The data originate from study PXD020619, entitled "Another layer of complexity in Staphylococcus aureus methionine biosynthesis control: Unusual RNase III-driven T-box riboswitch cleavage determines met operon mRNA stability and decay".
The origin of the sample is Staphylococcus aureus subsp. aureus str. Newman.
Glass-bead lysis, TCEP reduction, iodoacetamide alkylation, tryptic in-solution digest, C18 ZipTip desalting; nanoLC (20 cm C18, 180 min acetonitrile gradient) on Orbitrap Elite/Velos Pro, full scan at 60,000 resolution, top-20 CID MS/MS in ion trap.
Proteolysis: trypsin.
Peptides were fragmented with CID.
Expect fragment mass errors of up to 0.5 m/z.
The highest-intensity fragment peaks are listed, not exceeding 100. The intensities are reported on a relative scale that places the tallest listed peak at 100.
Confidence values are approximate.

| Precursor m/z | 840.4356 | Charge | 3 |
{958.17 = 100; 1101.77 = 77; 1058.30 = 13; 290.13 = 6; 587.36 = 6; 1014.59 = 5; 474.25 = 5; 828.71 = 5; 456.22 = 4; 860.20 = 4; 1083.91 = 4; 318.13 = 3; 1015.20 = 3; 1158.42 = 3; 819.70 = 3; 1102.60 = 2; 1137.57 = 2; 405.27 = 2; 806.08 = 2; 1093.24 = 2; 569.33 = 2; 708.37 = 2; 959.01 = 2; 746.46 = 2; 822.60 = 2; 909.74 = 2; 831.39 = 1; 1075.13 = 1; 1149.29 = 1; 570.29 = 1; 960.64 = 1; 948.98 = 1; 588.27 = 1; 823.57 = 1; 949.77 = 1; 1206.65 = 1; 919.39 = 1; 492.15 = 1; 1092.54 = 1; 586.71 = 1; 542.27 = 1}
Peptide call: [Carbamidomethyl]-FLSSLPVGGIGLDFVHDNGYNLK, probability 0.40 / [Carbamidomethyl]-FLSSLPVGGLGLDFVHDNGYNLK, probability 0.40 / something else, probability 0.20
Peak annotations (top candidate):
ion	m/z
y16²⁺	860.20
y18²⁺	958.17
y19²⁺	1014.59
y20²⁺	1058.30
y21²⁺	1101.77
y22²⁺	1158.42
b2	318.13
b3	405.27
b4-H2O	474.25
b5-H2O	587.36
a2	290.13
b5-H2O M+1	588.27